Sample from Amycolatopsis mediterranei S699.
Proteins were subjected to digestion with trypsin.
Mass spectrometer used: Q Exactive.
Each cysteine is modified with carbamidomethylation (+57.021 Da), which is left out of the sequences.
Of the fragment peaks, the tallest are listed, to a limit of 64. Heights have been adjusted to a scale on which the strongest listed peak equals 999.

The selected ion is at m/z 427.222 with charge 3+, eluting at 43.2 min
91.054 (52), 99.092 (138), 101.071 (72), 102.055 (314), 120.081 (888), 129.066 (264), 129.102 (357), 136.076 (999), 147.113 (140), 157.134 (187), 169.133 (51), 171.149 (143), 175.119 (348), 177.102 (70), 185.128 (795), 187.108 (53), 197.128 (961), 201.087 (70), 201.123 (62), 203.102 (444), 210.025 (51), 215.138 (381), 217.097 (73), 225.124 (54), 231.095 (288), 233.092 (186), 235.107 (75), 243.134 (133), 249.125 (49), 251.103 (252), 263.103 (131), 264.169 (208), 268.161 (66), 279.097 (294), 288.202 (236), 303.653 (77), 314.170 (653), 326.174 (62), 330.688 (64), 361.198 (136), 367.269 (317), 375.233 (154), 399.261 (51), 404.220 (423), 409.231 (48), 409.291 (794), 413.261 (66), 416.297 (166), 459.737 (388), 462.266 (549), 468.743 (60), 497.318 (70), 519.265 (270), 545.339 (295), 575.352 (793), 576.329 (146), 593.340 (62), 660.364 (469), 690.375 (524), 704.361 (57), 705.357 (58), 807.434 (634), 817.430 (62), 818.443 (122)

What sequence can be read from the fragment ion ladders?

The precursor sits at m/z 427.222 with charge 3+, so the neutral mass is 1278.644 Da.

y ions: C-terminus first, starting mass water plus a proton (19.018):
y1 175.119: +156.101 = R
y2 288.202: +113.083 = L/I
y3 416.297: +128.095 = K
y4 545.339: +129.042 = E
y5 660.364: +115.025 = D
y6 807.434: +147.070 = F
Beyond the last y ion, up to the whole peptide (MH+): 472.22 = residues not identified by this step

Combined: [472.22]FDEKLR. These steps give only the mass of each gap. Leu and Ile weigh the same, so both are written L.

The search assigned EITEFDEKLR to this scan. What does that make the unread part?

472.22 Da is EITE, whose residues add up to 472.217.
The whole peptide comes to 1278.646 Da, against 1278.644 measured.

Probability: 99%
Annotation: 102.055 [a1]; 120.081 [Imm-F]; 175.119 [y1]; 215.138 [a2]; 225.124 [b2-H2O]; 243.134 [b2]; 264.169 [y4-H2O++]; 288.202 [y2]; 326.174 [b3-H2O]; 330.688 [y5++]; 404.220 [y6++]; 416.297 [y3]; 459.737 [y7-H2O++]; 468.743 [y7++]; 519.265 [y8++]; 545.339 [y4]; 660.364 [y5]; 807.434 [y6]